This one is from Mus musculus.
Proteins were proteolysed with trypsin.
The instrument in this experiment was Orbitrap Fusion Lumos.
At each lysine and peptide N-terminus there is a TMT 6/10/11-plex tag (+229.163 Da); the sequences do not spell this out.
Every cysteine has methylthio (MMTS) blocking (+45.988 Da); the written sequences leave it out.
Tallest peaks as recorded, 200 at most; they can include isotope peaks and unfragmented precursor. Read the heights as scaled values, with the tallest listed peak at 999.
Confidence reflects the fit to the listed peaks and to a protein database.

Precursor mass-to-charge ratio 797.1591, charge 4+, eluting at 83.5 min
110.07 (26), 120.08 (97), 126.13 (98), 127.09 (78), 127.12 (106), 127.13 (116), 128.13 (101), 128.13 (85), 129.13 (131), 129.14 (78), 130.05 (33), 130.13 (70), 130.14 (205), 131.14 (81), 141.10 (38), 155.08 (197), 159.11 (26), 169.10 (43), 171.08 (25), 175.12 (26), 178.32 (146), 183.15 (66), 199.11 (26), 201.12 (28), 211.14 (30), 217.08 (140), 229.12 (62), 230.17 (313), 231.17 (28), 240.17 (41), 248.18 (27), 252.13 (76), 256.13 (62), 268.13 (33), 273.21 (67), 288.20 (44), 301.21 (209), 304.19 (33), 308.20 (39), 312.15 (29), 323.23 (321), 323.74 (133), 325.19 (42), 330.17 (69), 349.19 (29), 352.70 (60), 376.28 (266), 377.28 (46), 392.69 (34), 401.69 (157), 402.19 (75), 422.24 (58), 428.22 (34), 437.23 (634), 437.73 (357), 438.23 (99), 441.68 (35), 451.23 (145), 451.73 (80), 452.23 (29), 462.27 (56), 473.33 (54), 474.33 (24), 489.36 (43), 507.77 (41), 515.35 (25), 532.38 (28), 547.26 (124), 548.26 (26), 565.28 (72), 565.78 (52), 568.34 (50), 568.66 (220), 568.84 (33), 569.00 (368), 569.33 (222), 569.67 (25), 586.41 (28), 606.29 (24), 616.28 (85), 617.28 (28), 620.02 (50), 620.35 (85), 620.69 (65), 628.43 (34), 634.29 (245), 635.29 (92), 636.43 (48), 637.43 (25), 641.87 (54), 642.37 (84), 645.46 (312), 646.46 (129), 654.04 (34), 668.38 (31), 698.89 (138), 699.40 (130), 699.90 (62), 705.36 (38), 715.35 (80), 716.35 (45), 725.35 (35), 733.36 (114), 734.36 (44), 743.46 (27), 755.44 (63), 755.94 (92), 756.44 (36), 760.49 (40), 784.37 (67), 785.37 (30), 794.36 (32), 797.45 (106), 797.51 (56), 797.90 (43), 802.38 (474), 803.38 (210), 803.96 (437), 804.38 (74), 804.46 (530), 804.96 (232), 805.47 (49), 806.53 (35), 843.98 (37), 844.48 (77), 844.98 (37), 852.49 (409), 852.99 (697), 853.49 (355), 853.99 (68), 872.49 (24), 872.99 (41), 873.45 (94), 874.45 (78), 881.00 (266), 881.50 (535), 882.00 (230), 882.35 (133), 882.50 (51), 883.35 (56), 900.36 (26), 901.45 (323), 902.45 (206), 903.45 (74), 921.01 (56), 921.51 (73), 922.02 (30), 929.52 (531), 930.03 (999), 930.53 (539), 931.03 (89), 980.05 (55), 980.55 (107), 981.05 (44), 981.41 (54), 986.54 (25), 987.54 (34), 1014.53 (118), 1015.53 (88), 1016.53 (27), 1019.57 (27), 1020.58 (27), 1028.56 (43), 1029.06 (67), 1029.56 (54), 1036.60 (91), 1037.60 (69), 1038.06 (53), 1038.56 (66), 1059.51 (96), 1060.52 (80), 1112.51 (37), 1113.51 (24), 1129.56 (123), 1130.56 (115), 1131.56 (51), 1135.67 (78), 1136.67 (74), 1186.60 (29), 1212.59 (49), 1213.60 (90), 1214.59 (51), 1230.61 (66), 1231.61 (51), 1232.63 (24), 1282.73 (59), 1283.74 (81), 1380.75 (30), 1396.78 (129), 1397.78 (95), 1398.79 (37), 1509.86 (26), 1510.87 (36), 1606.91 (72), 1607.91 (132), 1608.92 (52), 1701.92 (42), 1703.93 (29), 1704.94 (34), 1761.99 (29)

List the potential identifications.
APCSVS(+79.97)VLDTPGPPINFVFEDIRK
Estimated confidence: 0.98

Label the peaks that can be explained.
- 120.08: imm(F)
- 126.13: tag reporter
- 127.09: int PG-CO
- 127.12: tag reporter
- 127.13: tag reporter
- 128.13: tag reporter
- 128.13: tag reporter
- 129.13: tag reporter
- 129.14: tag reporter
- 130.13: tag reporter
- 130.14: tag reporter
- 131.14: tag reporter
- 155.08: int PG
- 183.15: int PI-CO
- 199.11: int TP
- 201.12: int LD-CO
- 211.14: int PI
- 217.08: int DT
- 229.12: int LD
- 230.17: whole tag
- 231.17: whole tag 13C
- 252.13: int PGP
- 256.13: int TPG
- 273.21: a1
- 301.21: b1
- 308.20: int PPI
- 312.15: int LDT-H2O
- 323.23: y3++
- 323.74: y3++ 13C
- 325.19: int PIN
- 330.17: int LDT
- 349.19: int PGPP
- 376.28: y1
- 377.28: y1 13C
- 422.24: int PPIN
- 462.27: int PGPPI
- 515.35: y2-NH3
- 532.38: y2
- 547.26: b3
- 548.26: b3 13C
- 568.34: y7++
- 568.66: y12+++
- 568.84: y7++ 13C
- 569.00: y12+++ 13C
- 569.33: y12+++ 13C2
- 569.67: y12+++ 13C3
- 606.29: a4
- 616.28: b4-H2O
- 617.28: b4-H2O 13C
- 620.02: y14+++
- 620.35: y14+++ 13C
- 620.69: y14+++ 13C2
- 628.43: y3-NH3
- 634.29: b4
- 635.29: b4 13C
- 641.87: y8++
- 642.37: y8++ 13C
- 645.46: y3
- 646.46: y3 13C
- 668.38: int PPINFV
- 698.89: y9++
- 699.40: y9++ 13C
- 699.90: y9++ 13C2
- 705.36: a5
- 715.35: b5-H2O
- 716.35: b5-H2O 13C
- 733.36: b5
- 734.36: b5 13C
- 743.46: y4-NH3
- 755.44: y10++
- 755.94: y10++ 13C
- 756.44: y10++ 13C2
- 760.49: y4
- 802.38: b6-H3PO4
- 803.38: b6-H3PO4 13C
- 803.96: y11++
- 804.38: b6-H3PO4 13C2
- 804.46: y11++ 13C
- 804.96: y11++ 13C2
- 805.47: y11++ 13C3
- 843.98: y12-NH3++
- 852.49: y12++
- 852.99: y12++ 13C
- 853.49: y12++ 13C2
- 853.99: y12++ 13C3
- 881.00: y13++
- 881.50: y13++ 13C
- 882.00: y13++ 13C2
- 882.50: y13++ 13C3
- 900.36: b6
- 901.45: b7-H3PO4
- 902.45: b7-H3PO4 13C
- 903.45: b7-H3PO4 13C2
- 921.01: y14-NH3++
- 921.51: y14-NH3++ 13C
- 922.02: y14-NH3++ 13C2
- 929.52: y14++
- 930.03: y14++ 13C
- 930.53: y14++ 13C2
- 931.03: y14++ 13C3
- 980.05: y15++
- 980.55: y15++ 13C
- 981.05: y15++ 13C2
- 981.41: b7-H2O
- 1014.53: b8-H3PO4
- 1015.53: b8-H3PO4 13C
- 1016.53: b8-H3PO4 13C2
- 1019.57: y6-NH3
- 1020.58: y6-NH3 13C
- 1028.56: y16-H2O++
- 1029.06: y16-NH3++
- 1029.56: y16-NH3++ 13C
- 1036.60: y6
- 1037.60: y6 13C
- 1112.51: b8
- 1113.51: b8 13C
- 1129.56: b9-H3PO4
- 1130.56: b9-H3PO4 13C
- 1131.56: b9-H3PO4 13C2
- 1135.67: y7
- 1136.67: y7 13C
- 1230.61: b10-H3PO4
- 1231.61: b10-H3PO4 13C
- 1282.73: y8
- 1283.74: y8 13C
- 1396.78: y9
- 1397.78: y9 13C
- 1398.79: y9 13C2
- 1509.86: y10
- 1510.87: y10 13C
- 1606.91: y11
- 1607.91: y11 13C
- 1608.92: y11 13C2

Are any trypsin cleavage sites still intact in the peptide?
Yes: after R23 (1 in all).

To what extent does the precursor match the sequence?
The error is -1.1 ppm relative to the theoretical m/z of 797.1600.

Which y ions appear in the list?
y1, y2, y3, y4, y6, y7, y8, y9, y10, y11, y12, y13, y14 and y15.